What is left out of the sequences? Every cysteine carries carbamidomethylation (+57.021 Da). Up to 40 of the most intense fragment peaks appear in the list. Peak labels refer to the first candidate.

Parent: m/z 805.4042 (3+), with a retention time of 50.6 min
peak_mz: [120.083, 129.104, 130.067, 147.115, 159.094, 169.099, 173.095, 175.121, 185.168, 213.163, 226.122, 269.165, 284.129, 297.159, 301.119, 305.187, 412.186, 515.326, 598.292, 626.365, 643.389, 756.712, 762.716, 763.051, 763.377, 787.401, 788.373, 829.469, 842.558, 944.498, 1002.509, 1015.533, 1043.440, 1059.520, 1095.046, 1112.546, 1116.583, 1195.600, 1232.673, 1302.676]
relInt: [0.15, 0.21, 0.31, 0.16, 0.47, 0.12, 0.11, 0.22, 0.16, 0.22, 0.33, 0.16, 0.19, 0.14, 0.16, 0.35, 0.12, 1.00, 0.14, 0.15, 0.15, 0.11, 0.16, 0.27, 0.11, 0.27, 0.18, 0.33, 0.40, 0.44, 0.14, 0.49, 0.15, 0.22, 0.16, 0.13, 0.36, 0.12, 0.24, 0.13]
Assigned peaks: 147.115 is y1, 305.187 is y3, 515.326 is y5, 643.389 is y6, 829.469 is y7, 944.498 is y8, 1015.533 is y9, 1116.583 is y10, 1302.676 is y11, 1059.520 is y18^2, 1095.046 is y19^2, 762.716 is y20^3, 226.122 is b3, 297.159 is b4, 412.186 is b5, 1112.546 is b11, 129.104 is y1-H2O, 626.365 is y6-NH3, 269.165 is a4, 169.099 is PA internal, 173.095 is TA internal, 284.129 is PAD internal, 598.292 is PADSNI internal, 159.094 is immonium W, 763.051 is y20^3 isotope
Candidates, best first:
#1 AGPADSNIKEEWTADWQPIGTK (99%)
Modifications: none
Chemical formula: C107H160N28O36
Monoisotopic mass: 2413.1550 Da
Backbone bonds with an ion: 13 of 21
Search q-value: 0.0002
Protein match: DUF1510 domain-containing protein (BTBSAS_110038, A0A291KHM4)
Position in protein: 126-147
Organism: Brochothrix thermosphacta
Observed mass: 2413.191 Da

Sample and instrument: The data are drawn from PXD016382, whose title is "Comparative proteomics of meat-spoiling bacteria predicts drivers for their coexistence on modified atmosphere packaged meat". Conditions of this sample: material: bacterial cells; medium: meat simulation medium; time: exponential growth phase. Enzyme: trypsin. Spectra were acquired by HCD fragmentation; the instrument was Q Exactive HF-X.